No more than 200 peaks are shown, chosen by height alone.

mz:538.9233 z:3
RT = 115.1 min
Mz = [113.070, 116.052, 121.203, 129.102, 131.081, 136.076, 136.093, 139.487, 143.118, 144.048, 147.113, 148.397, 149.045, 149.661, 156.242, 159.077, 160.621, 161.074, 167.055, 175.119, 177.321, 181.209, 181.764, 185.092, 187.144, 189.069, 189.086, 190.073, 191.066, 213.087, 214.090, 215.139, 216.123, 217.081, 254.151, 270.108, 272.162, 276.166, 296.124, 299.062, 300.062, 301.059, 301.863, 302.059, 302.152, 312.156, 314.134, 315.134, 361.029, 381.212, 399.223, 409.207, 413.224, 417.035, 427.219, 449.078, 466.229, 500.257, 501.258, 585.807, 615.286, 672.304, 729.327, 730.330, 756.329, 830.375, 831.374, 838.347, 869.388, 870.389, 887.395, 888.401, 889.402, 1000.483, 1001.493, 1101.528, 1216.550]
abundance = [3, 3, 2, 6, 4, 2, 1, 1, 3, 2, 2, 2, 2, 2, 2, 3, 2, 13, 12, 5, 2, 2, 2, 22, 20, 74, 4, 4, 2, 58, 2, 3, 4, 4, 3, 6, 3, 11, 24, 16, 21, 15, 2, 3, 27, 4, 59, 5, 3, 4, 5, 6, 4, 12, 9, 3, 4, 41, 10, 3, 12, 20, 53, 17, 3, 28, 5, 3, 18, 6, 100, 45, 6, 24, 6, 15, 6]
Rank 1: MGLPDTLGTGGDSHTR
Posterior probability: 99%
Molecular formula: C65H107N21O25S
Calculated monoisotopic mass: 1613.7468 Da
Precursor error: +0.8 ppm
Intensity explained: 81%
Bond coverage: 14 of 15
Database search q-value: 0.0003
From protein: Aconitate hydratase B (acnB, P56418)
Position in protein: 477-492
Protein's organism: Helicobacter pylori
Observed mass: 1613.748 Da
Residues whose order the peaks leave open: M1-G2
Fragment ions:
131.08 → int(GT-CO)
159.08 → int(GT)
161.07 → a2+
175.12 → y1+
185.09 → int(PD-CO)
187.14 → int(TL-CO)
189.07 → b2+
189.09 → int(DT-CO)
190.07 → b2+ iso1
213.09 → int(PD)
214.09 → int(PD) iso1
215.14 → int(TL)
217.08 → int(DT)
254.15 → int(TLG-H2O)
272.16 → int(TLG)
276.17 → y2+
296.12 → int(PDT-H2O)
302.15 → b3+
314.13 → int(PDT)
413.22 → y3+
427.22 → int(LPDT)
500.26 → y4+
501.26 → y4+ iso1
615.29 → b6+
672.30 → y6+
729.33 → y7+
730.33 → y7+ iso1
830.38 → y8+
831.37 → y8+ iso1
869.39 → y9-H2O+
870.39 → y9-H2O+ iso1
887.40 → y9+
888.40 → y9+ iso1
889.40 → y9+ iso2
1000.48 → b11+
1001.49 → b11+ iso1
1101.53 → y11+
1216.55 → y12+

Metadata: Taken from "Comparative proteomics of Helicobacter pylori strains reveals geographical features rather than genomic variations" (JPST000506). The sample: organism: Helicobacter pylori. Proteins were cut into peptides with trypsin.